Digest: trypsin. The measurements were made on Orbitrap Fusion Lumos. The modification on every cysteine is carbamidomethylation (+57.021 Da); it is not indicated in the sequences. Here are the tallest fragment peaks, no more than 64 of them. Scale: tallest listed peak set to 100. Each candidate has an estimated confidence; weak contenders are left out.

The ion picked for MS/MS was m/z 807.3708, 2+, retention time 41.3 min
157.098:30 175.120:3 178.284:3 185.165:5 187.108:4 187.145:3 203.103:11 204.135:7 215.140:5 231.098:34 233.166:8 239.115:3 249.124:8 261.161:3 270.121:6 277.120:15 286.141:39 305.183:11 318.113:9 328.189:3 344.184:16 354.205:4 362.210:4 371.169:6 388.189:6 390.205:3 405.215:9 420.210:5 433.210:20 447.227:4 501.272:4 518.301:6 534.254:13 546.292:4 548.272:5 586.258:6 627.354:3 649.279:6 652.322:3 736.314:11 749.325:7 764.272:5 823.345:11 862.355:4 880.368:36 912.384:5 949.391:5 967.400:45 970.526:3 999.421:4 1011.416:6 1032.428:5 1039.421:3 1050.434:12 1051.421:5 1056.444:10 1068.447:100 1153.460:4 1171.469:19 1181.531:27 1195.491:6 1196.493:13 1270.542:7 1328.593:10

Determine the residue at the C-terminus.
Asparagine (N).

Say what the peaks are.
y2 at 270.121; y3 at 371.169; y5 at 586.258; y6 at 749.325; y7 at 912.384; y8 at 999.421; y9 at 1056.444; y10 at 1171.469; y11 at 1270.542; b2 at 231.098; b3 at 344.184; y9-NH3 at 1039.421; y10-H2O at 1153.460; a2 at 203.103

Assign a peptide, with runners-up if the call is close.
TELVDGSYYSQTHN
Assignment confidence: high, 90%

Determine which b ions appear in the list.
b2 and b3.